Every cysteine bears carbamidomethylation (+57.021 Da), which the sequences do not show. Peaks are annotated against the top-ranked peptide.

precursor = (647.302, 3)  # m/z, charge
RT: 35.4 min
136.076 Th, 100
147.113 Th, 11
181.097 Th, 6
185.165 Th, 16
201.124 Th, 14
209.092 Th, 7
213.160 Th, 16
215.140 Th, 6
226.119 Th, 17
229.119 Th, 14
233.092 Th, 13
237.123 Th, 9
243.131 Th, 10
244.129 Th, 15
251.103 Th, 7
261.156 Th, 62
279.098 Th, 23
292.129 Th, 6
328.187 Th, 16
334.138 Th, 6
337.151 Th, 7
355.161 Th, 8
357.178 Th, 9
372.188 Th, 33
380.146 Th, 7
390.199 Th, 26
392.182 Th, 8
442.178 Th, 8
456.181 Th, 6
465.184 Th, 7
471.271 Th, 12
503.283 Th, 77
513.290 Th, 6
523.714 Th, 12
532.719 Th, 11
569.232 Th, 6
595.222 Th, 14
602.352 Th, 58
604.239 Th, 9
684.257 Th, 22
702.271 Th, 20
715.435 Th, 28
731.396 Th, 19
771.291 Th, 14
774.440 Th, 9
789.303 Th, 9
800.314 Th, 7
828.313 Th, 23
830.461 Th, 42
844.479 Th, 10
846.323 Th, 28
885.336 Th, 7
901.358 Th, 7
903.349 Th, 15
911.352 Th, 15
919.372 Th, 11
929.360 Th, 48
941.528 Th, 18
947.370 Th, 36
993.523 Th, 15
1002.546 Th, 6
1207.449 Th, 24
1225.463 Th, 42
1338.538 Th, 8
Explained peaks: y1+ +K (147.113), y2+ +N (261.156), y3+ +E (390.199), y4+ +L (503.283), y5+ +V (602.352), y6+ +L (715.435), y7+ +D (830.461), y8+ +Y (993.523), b6+ (702.271), b7+ +S (789.303), b8+ +G (846.323), b9+ +T (947.370), b11+ +YD (1225.463), b12+ +L (1338.538), y2-NH3+ (244.129), y3-H2O+ (372.188), b5-H2O+ (569.232), b6-H2O+ (684.257), b7-H2O+ (771.291), b8-H2O+ (828.313), b9-H2O+ (929.360), b9-H2O++ (465.184), b11-H2O+ (1207.449), a9+ (919.372), internal LV-CO (185.165), internal DL-CO (201.124), internal LV (213.160), internal DL (229.119), internal YD-CO (251.103), internal YD (279.098), internal DLV (328.187), internal LEN (357.178), internal TYD (380.146), internal YDL (392.182), Y immonium (136.076)
ID: EADRDDSGTYDLVLENK (confident, 99%)
Formula: C80H126N22O34 | Intensity explained: 76% | Bond coverage: 11 of 16 | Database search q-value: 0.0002

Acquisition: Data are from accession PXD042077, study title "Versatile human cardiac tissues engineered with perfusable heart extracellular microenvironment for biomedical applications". Sample: Sus scrofa domesticus. The sample: material: decellularized heart extracellular matrix hydrogel. Cleaved with trypsin. Fragmentation: HCD; instrument: Q Exactive HF.